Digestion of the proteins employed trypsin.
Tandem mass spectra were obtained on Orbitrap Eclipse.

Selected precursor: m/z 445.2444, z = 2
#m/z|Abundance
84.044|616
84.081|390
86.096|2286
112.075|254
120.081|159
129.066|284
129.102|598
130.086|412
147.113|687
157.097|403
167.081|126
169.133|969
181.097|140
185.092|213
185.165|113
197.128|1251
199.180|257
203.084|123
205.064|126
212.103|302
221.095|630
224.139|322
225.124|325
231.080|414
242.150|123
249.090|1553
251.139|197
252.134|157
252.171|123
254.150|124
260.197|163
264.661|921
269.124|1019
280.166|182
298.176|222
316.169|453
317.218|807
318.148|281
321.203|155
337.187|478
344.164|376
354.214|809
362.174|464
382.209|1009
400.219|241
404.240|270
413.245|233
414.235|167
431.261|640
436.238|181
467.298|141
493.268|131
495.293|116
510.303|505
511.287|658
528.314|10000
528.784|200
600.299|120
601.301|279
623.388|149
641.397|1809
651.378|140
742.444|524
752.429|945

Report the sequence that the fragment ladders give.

The uncharged mass of the precursor at m/z 445.2444 (2+) is 888.474 Da.

y fragments, read from the C-terminus, starting with one water and one proton (19.018):
y1 147.113: +128.095 = K
y2 260.197: +113.084 = L/I
y3 317.218: +57.021 = G
y4 431.261: +114.043 = N
y5 528.314: +97.053 = P
y6 641.397: +113.083 = L/I
y7 742.444: +101.047 = T
What remains between the final y ion and the whole peptide (MH+)? 147.04 = M(+15.99)

From a start of one proton (1.007), the b ions read from the N-terminal end:
b2 249.090: +248.083 = a gap that fits M(+15.99) + T (order open)
b3 362.174: +113.084 = L/I

The match is the peptide M(+15.99)TIPNGLK. Its calculated mass is 888.474 Da. Telling L from I takes more than these masses.

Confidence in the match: near certain
Fragment matches:
528.31	y5
86.10	imm. L/I
641.40	y6
249.09	b2
269.12	PNG internal
382.21	IPNG internal
264.66	y5++
317.22	y3
147.11	y1
511.29	y5-NH3
431.26	y4
221.10	a2
129.10	y1-H2O
742.44	y7
362.17	b3
231.08	b2-H2O
130.09	y1-NH3
84.08	imm. K-NH3
344.16	b3-H2O
212.10	PN internal
413.25	parent-CH4SO++
298.18	b3-CH4SO
185.09	b2-CH4SO
436.24	parent-H2O++
414.24	y4-NH3
260.20	y2
321.20	y6++